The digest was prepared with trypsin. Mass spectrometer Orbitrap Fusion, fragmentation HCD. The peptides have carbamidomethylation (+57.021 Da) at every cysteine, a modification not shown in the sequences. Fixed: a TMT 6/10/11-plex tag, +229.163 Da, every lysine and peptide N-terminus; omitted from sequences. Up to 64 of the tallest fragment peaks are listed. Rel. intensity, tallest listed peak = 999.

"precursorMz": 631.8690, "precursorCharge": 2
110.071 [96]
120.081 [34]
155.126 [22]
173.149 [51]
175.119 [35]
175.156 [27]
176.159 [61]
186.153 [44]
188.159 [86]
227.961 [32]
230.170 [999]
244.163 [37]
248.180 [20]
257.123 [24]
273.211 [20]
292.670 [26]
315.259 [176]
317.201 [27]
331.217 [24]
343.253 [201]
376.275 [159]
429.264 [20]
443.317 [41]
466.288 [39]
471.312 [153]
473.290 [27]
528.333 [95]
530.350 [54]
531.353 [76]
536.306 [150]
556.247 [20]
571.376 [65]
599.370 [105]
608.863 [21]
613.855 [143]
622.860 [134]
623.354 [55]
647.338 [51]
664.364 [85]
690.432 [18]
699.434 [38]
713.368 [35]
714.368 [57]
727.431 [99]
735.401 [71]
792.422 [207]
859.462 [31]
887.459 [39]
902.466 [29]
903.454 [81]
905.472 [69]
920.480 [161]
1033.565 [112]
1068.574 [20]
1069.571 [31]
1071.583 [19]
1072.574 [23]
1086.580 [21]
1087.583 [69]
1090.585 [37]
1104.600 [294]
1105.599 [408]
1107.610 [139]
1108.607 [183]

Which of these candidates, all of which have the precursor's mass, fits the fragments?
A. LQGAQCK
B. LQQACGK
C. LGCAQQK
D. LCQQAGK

It's A: LQGAQCK.

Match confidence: 99%
Annotation:
m/z 376.28: y1 +K
m/z 536.31: y2 +C
m/z 664.36: y3 +Q
m/z 735.40: y4 +A
m/z 792.42: y5 +G
m/z 920.48: y6 +Q
m/z 343.25: b1 +L
m/z 471.31: b2 +Q
m/z 528.33: b3 +G
m/z 599.37: b4 +A
m/z 727.43: b5 +Q
m/z 887.46: b6 +C
m/z 647.34: y3-NH3
m/z 903.45: y6-NH3
m/z 315.26: a1
m/z 443.32: a2
m/z 571.38: a4
m/z 699.43: a5
m/z 859.46: a6
m/z 622.86: precursor-H2O^2
m/z 623.35: precursor-NH3^2
m/z 257.12: int(QGA)
m/z 230.17: whole tag